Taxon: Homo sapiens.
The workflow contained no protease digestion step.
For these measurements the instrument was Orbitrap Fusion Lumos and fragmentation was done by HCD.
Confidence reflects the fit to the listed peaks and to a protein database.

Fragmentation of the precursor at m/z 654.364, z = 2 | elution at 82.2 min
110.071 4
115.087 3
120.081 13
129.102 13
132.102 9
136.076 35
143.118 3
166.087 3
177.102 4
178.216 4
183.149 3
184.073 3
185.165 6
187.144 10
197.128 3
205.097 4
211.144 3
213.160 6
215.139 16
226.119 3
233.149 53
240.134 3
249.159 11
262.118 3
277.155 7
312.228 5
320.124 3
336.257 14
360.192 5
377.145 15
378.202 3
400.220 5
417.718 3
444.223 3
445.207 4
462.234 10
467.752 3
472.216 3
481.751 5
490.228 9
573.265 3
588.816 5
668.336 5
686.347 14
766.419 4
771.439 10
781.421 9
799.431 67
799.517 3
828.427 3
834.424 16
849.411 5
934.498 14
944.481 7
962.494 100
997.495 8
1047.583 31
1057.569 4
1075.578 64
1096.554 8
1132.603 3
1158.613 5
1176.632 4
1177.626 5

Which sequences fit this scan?
EADRTLIYITL (99%)

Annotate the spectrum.
962.494	b8+
799.431	b7+
1075.578	b9+
233.149	y2+
136.076	Imm-Y
1047.583	a9+
215.139	y2-H2O+
686.347	b6+
934.498	a8+
249.159	int IY-CO
771.439	a7+
781.421	b7-H2O+
132.102	y1+
277.155	int IY
944.481	b8-H2O+
588.816	b10++
1158.613	b10-H2O+
481.751	b8++
360.192	int YIT-H2O
400.220	b7++
1177.626	b10+ 13C
668.336	b6-H2O+
1176.632	b10+
1057.569	b9-H2O+
444.223	a4+
378.202	int YIT
472.216	b4+
573.265	b5+